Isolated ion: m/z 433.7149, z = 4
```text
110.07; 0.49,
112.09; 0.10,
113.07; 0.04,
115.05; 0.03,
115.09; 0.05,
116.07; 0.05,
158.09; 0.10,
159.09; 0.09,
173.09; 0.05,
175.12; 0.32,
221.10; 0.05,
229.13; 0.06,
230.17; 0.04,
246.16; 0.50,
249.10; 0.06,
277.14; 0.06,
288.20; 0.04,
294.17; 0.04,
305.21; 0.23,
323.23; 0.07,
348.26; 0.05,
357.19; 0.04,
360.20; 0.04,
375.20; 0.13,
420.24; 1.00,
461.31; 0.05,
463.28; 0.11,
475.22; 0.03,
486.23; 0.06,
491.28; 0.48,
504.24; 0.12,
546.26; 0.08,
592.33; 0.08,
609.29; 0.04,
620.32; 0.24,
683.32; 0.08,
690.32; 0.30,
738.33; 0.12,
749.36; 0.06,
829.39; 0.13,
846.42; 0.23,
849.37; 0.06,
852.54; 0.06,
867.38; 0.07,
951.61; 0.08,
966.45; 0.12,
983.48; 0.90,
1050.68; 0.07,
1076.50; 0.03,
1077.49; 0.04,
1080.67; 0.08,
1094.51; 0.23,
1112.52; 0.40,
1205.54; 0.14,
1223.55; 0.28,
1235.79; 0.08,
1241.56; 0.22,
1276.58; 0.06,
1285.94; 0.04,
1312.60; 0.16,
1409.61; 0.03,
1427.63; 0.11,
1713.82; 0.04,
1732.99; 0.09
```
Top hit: [TMTpro]-DAEEHRWEEAR (secure)
Precursor error: +0.5 ppm | Bonds covered: 10 of 10 | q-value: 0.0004 | Source protein: Drebrin-like protein isoform X1 (LOC103052579, A0A9F5J185) | Protein positions: 256-266 | Order not shown by the fragments: none
Assigned peaks: imm H (110.07), imm R-NH3 (112.09), y1-NH3 (158.09), imm W (159.09), y1 (175.12), y2-NH3 (229.13), y2 (246.16), int HR (294.17), whole tag (305.21), y3-H2O (357.19), y3 (375.20), b1 (420.24), a2 (463.28), y4-H2O (486.23), b2 (491.28), y4 (504.24), a3 (592.33), int EHRW (609.29), b3 (620.32), y5 (690.32), b4 (749.36), y6-NH3 (829.39), y6 (846.42), y7-NH3 (966.45), y7 (983.48), y8-H2O (1094.51), y8 (1112.52), y9-H2O (1223.55), y9 (1241.56), y10 (1312.60)

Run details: This sample is of Python bivittatus origin. The enzyme used for digestion was trypsin. Instrument = Q Exactive HF-X. Peaks come from MaxQuant's processed lists, in which most multiply charged fragments are given as 1+.